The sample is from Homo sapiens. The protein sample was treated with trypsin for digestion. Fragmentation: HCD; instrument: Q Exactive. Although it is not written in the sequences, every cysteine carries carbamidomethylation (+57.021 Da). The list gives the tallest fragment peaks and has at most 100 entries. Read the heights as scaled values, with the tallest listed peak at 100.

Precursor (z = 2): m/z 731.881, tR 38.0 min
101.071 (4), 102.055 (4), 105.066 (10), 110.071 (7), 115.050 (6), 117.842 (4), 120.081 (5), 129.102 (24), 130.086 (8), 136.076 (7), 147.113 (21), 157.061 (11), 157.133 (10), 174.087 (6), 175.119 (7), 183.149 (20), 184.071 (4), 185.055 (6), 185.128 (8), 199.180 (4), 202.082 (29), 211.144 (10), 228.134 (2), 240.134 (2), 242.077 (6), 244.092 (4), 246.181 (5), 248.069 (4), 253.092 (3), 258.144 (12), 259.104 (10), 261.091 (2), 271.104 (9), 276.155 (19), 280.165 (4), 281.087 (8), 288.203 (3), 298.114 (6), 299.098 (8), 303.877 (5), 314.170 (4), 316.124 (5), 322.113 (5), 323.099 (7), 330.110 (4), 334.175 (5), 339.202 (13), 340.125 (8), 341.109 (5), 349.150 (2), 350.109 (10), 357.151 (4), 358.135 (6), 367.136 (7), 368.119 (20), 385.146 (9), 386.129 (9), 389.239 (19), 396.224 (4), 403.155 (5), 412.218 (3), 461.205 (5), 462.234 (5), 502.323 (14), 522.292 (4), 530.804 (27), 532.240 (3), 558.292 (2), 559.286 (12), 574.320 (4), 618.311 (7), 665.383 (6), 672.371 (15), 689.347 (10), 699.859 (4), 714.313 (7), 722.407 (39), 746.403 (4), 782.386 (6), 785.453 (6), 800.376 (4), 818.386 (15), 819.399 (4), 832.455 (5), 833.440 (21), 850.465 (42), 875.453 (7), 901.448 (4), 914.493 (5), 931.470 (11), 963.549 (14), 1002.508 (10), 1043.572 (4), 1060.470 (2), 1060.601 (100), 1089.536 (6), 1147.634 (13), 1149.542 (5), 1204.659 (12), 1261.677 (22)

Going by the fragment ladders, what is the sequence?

Neutral precursor mass: 1461.747 Da, from m/z 731.881 at charge 2+.

y series, C-terminal residue first, counted from water plus a proton (19.018):
y1 147.113: +128.095 = K
y2 276.155: +129.042 = E
y3 389.239: +113.084 = L/I
y4 502.323: +113.084 = L/I
y5 665.383: +163.060 = Y
y6 722.407: +57.024 = G
y7 850.465: +128.058 = Q
y8 963.549: +113.084 = L/I
y9 1060.601: +97.052 = P
y10 1147.634: +87.033 = S
y11 1204.659: +57.025 = G
y12 1261.677: +57.018 = G
MH+ exceeds the last y ion by 201.08, corresponding to possibly N + S (order not shown)

b series (read from the N-terminus; start 1.007, a proton):
b2 202.082: +201.075 = possibly N + S (order not shown)
b3 259.104: +57.022 = G
b4 316.124: +57.020 = G
b5 403.155: +87.031 = S

Putting the steps together: [201.075 Da]GGSPLQGYLLEK. This is not a full sequence. Mass does not tell L from I, so L stands for either.

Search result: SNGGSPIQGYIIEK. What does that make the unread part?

Gap 201.075 -> SN (201.075)
The whole peptide comes to 1461.746 Da, against 1461.747 measured.

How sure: 0.99
Assigned peaks:
mz,ion
1060.601,y9
850.465,y7
722.407,y6
202.082,b2
530.804,y9^2+
129.102,y1-18
1261.677,y12
147.113,y1
833.440,y7-17
183.149,internal PI-28
389.239,y3
276.155,y2
672.371,internal PIQGYI
963.549,y8
502.323,y4
339.202,internal PIQ
1147.634,y10
559.286,internal PIQGY
258.144,y2-18
1204.659,y11
259.104,b3
211.144,internal PI
385.146,b5-18
386.129,b5-17
299.098,b4-17
130.086,y1-17
136.076,imm. Y
665.383,y5
242.077,b3-17
298.114,b4-18
185.055,b2-17
115.050,internal GG
174.087,a2
316.124,b4
334.175,internal GYI
462.234,internal IQGY
832.455,y7-18
403.155,b5
101.071,imm. Q
184.071,b2-18
396.224,internal PIQG
574.320,y10^2+
1043.572,y9-17
102.055,imm. E
522.292,y9-17^2+
349.150,internal QGY